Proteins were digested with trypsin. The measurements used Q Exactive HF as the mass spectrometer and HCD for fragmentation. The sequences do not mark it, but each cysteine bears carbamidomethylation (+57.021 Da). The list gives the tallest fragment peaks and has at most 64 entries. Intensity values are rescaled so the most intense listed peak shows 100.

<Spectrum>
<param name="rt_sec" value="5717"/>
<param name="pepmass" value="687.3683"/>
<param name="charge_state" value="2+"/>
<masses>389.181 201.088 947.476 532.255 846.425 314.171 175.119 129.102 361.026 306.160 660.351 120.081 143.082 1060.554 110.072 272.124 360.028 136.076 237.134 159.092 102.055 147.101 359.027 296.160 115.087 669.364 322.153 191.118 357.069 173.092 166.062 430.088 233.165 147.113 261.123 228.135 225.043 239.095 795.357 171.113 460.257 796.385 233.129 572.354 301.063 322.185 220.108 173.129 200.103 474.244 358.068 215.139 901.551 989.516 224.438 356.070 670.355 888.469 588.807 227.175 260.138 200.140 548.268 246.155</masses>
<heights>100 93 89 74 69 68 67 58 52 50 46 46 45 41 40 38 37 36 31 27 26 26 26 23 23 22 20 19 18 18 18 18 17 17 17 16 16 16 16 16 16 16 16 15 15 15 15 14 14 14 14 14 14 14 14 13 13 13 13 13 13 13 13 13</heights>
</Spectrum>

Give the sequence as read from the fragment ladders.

Precursor record: m/z 687.3683 | charge 2+ | neutral mass 1372.722 Da.

Beginning at water plus a proton (19.018), read the y ions from the C-terminus:
y1 175.119: +156.101 = R
y2 306.160: +131.041 = M
y4 532.255: +226.095 = a mass that would fit E + P
y5 660.351: +128.096 = K
y6 846.425: +186.074 = W
y7 947.476: +101.051 = T
y8 1060.554: +113.078 = L/I
Difference between MH+ and the last y ion: 313.18 = an open gap

b ladder from the N-terminus, baseline proton = 1.007:
b2 201.088: +200.081 = a mass that would fit A + E
b3 314.171: +113.083 = L/I

Partial sequence: <200.081>LLTWK<226.095>MR. Mass does not tell L from I, so L stands for either.

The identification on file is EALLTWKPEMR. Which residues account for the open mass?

200.081 = EA (calculated 200.080)
226.095 = PE (calculated 226.095)
Peptide mass: 1372.717 Da (calculated).

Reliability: 99%
Peaks accounted for:
  102.06 a1
  159.09 Imm-W
  173.09 a2
  175.12 y1
  201.09 b2
  296.16 b3-H2O
  306.16 y2
  314.17 b3
  474.24 y7^2+
  532.26 y4
  660.35 y5
  846.43 y6
  947.48 y7
  1060.55 y8